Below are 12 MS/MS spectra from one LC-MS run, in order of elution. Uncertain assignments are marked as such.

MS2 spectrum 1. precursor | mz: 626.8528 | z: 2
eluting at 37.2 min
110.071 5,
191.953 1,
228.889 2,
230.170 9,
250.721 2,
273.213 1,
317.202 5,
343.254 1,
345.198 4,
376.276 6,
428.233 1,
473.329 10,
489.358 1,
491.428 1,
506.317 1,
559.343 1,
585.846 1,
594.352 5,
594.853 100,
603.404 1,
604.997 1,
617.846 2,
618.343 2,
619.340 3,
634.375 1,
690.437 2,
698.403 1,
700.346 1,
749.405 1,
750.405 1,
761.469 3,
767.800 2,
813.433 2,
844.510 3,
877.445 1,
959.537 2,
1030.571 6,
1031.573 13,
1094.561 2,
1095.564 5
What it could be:
1. (tmt)-DM(ox)ASNIK(tmt) (fairly high)
Species: Lacticaseibacillus rhamnosus; Measured neutral mass: 1251.691 Da; Order not shown by the fragments: none
Annotation: 376.276: y1, 489.358: y2, 603.404: y3, 690.437: y4, 761.469: y5, 345.198: b1, 844.510: y6-64, 428.233: b2-64, 700.346: b5-64, 813.433: b6-64, 317.202: a1, 594.853: parent-64(2+), 617.846: parent-18(2+), 618.343: parent-17(2+), 230.170: tag ion

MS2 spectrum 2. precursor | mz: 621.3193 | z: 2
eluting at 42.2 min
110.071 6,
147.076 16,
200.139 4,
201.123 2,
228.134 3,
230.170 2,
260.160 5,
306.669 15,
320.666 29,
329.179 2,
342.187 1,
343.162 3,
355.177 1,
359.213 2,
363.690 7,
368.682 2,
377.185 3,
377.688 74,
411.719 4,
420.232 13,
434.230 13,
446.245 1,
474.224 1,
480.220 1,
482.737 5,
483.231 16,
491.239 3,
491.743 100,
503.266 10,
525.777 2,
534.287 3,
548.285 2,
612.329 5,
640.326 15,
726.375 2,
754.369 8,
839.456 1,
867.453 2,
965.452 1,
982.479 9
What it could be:
1. (tmt)-ESGHNIDIQ (high)
Measured neutral mass: 1240.624 Da; Order not shown by the fragments: none
Annotation: 147.076: y1, 260.160: y2, 359.213: b1, 446.245: b2, 503.266: b3, 640.326: b4, 320.666: b4(2+), 754.369: b5, 377.688: b5(2+), 867.453: b6, 434.230: b6(2+), 982.479: b7, 491.743: b7(2+), 548.285: b8(2+), 368.682: b5-18(2+), 965.452: b7-17, 482.737: b7-18(2+), 483.231: b7-17(2+), 612.329: a4, 726.375: a5, 839.456: a6, 200.139: int(NI-28), 228.134: int(NI), 343.162: int(NID), 480.220: int(HNID), 110.071: immonium H, 230.170: tag ion

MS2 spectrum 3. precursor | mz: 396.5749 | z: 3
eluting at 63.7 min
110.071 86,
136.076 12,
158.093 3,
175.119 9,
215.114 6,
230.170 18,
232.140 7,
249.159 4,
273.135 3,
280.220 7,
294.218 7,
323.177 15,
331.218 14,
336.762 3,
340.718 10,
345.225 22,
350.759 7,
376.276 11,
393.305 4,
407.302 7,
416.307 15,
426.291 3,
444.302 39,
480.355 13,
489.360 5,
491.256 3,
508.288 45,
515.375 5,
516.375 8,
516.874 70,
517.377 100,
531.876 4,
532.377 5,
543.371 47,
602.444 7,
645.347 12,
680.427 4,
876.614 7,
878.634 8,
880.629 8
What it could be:
1. (tmt)-TIVHYLGR (high)
Measured neutral mass: 1186.703 Da; Order not shown by the fragments: none
Annotation: 175.119: y1, 232.140: y2, 345.225: y3, 508.288: y4, 645.347: y5, 323.177: y5(2+), 331.218: b1, 444.302: b2, 543.371: b3, 680.427: b4, 340.718: b4(2+), 158.093: y1-17, 215.114: y2-17, 426.291: b2-18, 416.307: a2, 515.375: a3, 110.071: immonium H, 136.076: immonium Y, 230.170: tag ion

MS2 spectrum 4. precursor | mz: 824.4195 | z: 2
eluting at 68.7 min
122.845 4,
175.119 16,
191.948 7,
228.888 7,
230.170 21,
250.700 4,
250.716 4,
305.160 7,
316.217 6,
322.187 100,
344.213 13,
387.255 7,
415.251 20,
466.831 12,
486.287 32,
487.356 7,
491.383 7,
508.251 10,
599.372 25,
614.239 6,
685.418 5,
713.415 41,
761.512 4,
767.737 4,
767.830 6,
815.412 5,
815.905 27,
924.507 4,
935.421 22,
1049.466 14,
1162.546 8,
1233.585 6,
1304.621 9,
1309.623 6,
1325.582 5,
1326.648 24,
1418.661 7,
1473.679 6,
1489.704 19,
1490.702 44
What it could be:
1. (tmt)-NAALNPNSEADFR (high)
Species: Lacticaseibacillus rhamnosus; Measured neutral mass: 1646.824 Da; Order not shown by the fragments: P6-N7, S8-E9, A10-D11
Annotation: 175.119: y1, 322.187: y2, 508.251: y4, 935.421: y8, 1049.466: y9, 1162.546: y10, 1233.585: y11, 1304.621: y12, 344.213: b1, 415.251: b2, 486.287: b3, 599.372: b4, 713.415: b5, 924.507: b7, 1326.648: b11, 305.160: y2-17, 1309.623: b11-17, 316.217: a1, 387.255: a2, 685.418: a5, 815.412: parent-18(2+), 815.905: parent-17(2+), 614.239: int(PNSEAD), 230.170: tag ion

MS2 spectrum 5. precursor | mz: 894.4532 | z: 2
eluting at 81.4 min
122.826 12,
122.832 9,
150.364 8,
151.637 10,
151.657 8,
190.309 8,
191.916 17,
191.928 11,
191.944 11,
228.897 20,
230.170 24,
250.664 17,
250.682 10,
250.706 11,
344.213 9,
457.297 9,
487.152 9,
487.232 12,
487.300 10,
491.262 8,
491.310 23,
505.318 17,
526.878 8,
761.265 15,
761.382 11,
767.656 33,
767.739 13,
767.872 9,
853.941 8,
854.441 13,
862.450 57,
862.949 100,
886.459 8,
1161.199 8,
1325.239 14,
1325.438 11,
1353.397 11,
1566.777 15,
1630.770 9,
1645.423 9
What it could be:
1. (tmt)-NLASEYNM(ox)DEK(tmt) (fairly high)
Species: Lacticaseibacillus rhamnosus; Measured neutral mass: 1786.892 Da; Order not shown by the fragments: A3-D9, E10-K11
Annotation: 505.318: y2, 344.213: b1, 457.297: b2, 487.300: y2-18, 862.450: parent-64(2+), 230.170: tag ion, 862.949: parent-64(2+) M+1

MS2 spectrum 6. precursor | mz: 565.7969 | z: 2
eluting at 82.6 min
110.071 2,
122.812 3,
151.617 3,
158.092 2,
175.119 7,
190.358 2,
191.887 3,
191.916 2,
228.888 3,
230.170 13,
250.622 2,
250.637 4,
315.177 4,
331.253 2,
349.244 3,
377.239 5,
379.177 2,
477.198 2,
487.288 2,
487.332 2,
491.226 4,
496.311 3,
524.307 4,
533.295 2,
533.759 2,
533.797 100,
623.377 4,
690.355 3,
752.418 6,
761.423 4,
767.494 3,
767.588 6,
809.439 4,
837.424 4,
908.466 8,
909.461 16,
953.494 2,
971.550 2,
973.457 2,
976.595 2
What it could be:
1. (tmt)-FFVEGM(ox)R (high)
Species: Lacticaseibacillus rhamnosus; Measured neutral mass: 1129.579 Da; Order not shown by the fragments: none
Annotation: 175.119: y1, 379.177: y3, 377.239: b1, 524.307: b2, 623.377: b3, 752.418: b4, 809.439: b5, 158.092: y1-17, 315.177: y3-64, 690.355: y6-64, 349.244: a1, 496.311: a2, 533.797: parent-64(2+), 230.170: tag ion

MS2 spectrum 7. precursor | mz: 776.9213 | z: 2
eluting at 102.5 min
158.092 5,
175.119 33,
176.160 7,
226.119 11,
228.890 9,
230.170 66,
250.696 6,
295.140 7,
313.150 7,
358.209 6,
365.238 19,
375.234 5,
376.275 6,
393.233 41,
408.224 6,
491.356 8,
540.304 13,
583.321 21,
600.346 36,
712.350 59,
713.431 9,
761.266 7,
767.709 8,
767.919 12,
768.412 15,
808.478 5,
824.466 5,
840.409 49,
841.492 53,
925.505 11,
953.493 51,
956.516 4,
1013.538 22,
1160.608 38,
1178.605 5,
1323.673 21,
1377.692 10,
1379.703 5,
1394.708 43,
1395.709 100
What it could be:
1. (tmt)-YFGDQIPQSIR (high)
Measured neutral mass: 1551.828 Da; Order not shown by the fragments: P7-Q8, S9-I10
Annotation: 175.119: y1, 375.234: y3, 600.346: y5, 713.431: y6, 841.492: y7, 956.516: y8, 1013.538: y9, 1160.608: y10, 393.233: b1, 540.304: b2, 712.350: b4, 840.409: b5, 953.493: b6, 1178.605: b8, 158.092: y1-17, 358.209: y3-17, 583.321: y5-17, 824.466: y7-17, 365.238: a1, 925.505: a6, 767.919: parent-18(2+), 768.412: parent-17(2+), 226.119: int(PQ), 295.140: int(PQS-18), 313.150: int(PQS), 230.170: tag ion

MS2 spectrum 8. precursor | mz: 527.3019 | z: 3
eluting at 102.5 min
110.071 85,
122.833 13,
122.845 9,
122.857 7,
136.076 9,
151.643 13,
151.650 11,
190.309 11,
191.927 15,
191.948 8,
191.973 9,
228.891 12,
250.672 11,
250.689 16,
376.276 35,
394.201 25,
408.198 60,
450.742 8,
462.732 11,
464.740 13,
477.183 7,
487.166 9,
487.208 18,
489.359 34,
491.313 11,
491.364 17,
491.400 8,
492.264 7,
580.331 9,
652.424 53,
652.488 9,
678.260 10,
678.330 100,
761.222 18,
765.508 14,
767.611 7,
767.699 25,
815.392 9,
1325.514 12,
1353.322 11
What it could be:
1. (tmt)-FDADHLYIK(tmt) (high)
Species: Lacticaseibacillus rhamnosus; Measured neutral mass: 1578.884 Da; Order not shown by the fragments: F1-D2, A3-D4
Annotation: 376.276: y1, 489.359: y2, 652.424: y3, 765.508: y4, 492.264: b2, 678.330: b4, 815.392: b5, 408.198: b5(2+), 464.740: b6(2+), 110.071: immonium H, 136.076: immonium Y

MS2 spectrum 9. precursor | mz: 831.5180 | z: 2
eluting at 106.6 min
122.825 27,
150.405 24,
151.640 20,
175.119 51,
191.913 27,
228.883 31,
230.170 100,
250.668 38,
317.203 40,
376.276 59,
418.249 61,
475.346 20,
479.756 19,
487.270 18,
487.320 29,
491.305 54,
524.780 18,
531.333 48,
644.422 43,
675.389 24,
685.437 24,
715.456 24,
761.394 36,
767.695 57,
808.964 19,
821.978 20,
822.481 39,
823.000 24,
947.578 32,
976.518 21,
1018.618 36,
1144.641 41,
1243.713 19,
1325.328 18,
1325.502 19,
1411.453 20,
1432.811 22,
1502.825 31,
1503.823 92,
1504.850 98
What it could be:
1. (tmt)-STLIASAQSVVK(tmt) (high)
Measured neutral mass: 1661.021 Da; Order not shown by the fragments: S6-V10
Annotation: 376.276: y1, 475.346: y2, 947.578: y7, 1018.618: y8, 317.203: b1, 418.249: b2, 531.333: b3, 644.422: b4, 715.456: b5, 823.000: parent-17(2+), 230.170: tag ion
Another precursor seems to contribute: (tmt)-STVGTATEALNVIR (2+), giving 175.119: y1, 675.389: b5, 685.437: y6, 976.518: b8, 1144.641: y11

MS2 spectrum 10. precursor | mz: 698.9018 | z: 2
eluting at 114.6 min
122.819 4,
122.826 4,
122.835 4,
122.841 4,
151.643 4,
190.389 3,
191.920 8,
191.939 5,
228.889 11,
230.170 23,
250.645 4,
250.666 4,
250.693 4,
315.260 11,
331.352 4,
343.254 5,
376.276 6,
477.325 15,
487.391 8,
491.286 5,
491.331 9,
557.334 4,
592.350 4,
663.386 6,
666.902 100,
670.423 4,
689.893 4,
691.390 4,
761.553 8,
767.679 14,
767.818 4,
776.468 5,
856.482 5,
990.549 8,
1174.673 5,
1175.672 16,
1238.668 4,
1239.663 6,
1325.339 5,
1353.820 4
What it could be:
1. (tmt)-IMM(ox)IADTK(tmt) (low)
2. (tmt)-IM(ox)MIADTK(tmt) (low)
Positional isomers that this scan does not fully resolve.
Measured neutral mass: 1395.789 Da
Annotation for the leading candidate: 376.276: y1, 477.325: y2, 592.350: y3, 663.386: y4, 776.468: y5, 343.254: b1, 990.549: y7-64, 557.334: b3-64, 856.482: b6-64, 315.260: a1, 666.902: parent-64(2+), 689.893: parent-18(2+), 230.170: tag ion

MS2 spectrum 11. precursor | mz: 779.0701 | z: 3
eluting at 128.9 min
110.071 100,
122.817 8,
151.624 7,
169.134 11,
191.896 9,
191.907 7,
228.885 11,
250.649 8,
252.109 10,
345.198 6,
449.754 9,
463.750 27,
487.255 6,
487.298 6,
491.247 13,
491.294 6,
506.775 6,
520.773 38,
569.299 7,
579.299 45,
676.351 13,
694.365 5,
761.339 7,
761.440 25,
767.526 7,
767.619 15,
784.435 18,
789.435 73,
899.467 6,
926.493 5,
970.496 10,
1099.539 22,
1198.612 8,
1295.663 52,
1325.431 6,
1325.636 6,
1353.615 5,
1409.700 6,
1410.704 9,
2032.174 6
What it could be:
1. (tmt)-DYAPLHNPVEADYISVFR (high)
Species: Lacticaseibacillus rhamnosus; Measured neutral mass: 2334.188 Da; Order not shown by the fragments: Y2-A3, Y13-R18
Annotation: 784.435: y6, 899.467: y7, 970.496: y8, 1099.539: y9, 1198.612: y10, 1295.663: y11, 1409.700: y12, 345.198: b1, 579.299: b3, 676.351: b4, 789.435: b5, 926.493: b6, 463.750: b6(2+), 520.773: b7(2+), 569.299: b8(2+), 761.440: a5, 252.109: int(HN), 110.071: immonium H, 1410.704: y12 M+1

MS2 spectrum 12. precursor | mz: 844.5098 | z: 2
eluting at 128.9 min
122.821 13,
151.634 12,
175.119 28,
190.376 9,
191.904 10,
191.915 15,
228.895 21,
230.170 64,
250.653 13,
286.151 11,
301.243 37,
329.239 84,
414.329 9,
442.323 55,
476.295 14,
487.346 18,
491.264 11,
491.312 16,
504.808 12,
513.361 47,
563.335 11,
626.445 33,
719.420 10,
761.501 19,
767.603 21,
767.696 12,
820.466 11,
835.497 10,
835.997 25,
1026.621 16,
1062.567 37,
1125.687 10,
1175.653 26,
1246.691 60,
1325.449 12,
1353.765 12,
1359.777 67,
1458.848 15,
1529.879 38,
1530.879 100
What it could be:
1. (tmt)-VIAINQTGVFLGAR (high)
Measured neutral mass: 1687.005 Da; Order not shown by the fragments: N5-Q6, F10-A13
Annotation: 175.119: y1, 563.335: y5, 719.420: y7, 820.466: y8, 1062.567: y10, 1175.653: y11, 1246.691: y12, 1359.777: y13, 329.239: b1, 442.323: b2, 513.361: b3, 626.445: b4, 1026.621: b8, 1125.687: b9, 286.151: y3-17, 301.243: a1, 414.329: a2, 835.497: parent-18(2+), 835.997: parent-17(2+), 230.170: tag ion

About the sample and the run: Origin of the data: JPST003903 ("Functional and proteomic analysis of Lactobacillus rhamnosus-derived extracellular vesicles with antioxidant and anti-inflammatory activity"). Organism(s): Lacticaseibacillus rhamnosus. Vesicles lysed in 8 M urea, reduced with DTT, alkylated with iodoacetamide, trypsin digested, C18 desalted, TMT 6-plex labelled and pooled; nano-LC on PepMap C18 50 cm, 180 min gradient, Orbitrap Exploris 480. Conditions of this sample: strain: BS-Pro-8 (KCTC 15876BP); material: bacterial vesicles (extracellular vesicles and cell-derived vesicles, pooled); method: TMT 6-plex, nano-LC C18, Orbitrap Exploris 480; tmt channels: extracellular vesicles and cell-derived vesicles. enzyme=trypsin. Precursor fragmentation: HCD.